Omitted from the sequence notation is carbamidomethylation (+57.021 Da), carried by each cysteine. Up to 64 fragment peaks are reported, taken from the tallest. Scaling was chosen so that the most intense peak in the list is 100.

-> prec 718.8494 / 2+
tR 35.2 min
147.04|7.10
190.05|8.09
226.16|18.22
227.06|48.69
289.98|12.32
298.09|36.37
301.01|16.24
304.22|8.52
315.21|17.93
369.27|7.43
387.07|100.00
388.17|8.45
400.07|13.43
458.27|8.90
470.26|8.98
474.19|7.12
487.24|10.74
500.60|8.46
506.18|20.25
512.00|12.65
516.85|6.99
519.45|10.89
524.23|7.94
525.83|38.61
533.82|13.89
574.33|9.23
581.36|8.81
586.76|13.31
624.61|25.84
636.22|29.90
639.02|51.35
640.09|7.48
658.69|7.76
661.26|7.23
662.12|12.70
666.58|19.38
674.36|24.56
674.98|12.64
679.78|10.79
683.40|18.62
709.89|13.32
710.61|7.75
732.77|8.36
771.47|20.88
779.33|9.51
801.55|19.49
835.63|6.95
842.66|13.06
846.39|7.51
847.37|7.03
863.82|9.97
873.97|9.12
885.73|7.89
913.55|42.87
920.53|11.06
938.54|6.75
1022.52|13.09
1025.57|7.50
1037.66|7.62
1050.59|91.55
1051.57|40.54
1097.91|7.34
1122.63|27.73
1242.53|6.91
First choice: ALREWDAAHPEAA (secure, 99%)
Formula: C63H93N19O20
Theoretical neutral mass: 1435.6844 Da
Intensity explained: 46%
Source protein: Isoleucine--tRNA ligase (ileS, A0AAX3WNY5)
Protein positions: 979-991
Taxon: Methylorubrum extorquens
Precursor neutral mass: 1435.684 Da
Residues whose order the peaks leave open: L2-E4, W5-D6
Peak identities: 298.09 -> y(6) 2+ | 369.27 -> y(4)-H2O | 387.07 -> y(4) | 388.17 -> y(4) 13C | 470.26 -> b(4) | 524.23 -> y(5) | 525.83 -> b(9) 2+ | 574.33 -> b(10) 2+ | 639.02 -> b(11) 2+ | 674.36 -> b(12) 2+ or y(12)-H2O 2+ | 683.40 -> y(12) 2+ | 709.89 -> precursor-H2O 2+ | 771.47 -> b(6) | 913.55 -> b(8) | 1050.59 -> b(9) | 1051.57 -> b(9) 13C

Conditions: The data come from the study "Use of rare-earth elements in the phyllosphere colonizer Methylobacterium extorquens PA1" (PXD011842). This sample is of Methylorubrum extorquens PA1 origin. Sample conditions: strain: PA1; material: bacterial cells. Proteolytic enzyme: trypsin. MS instrument: Orbitrap Fusion | fragmentation: HCD. The fragment scans are low resolution (about ±0.5 m/z).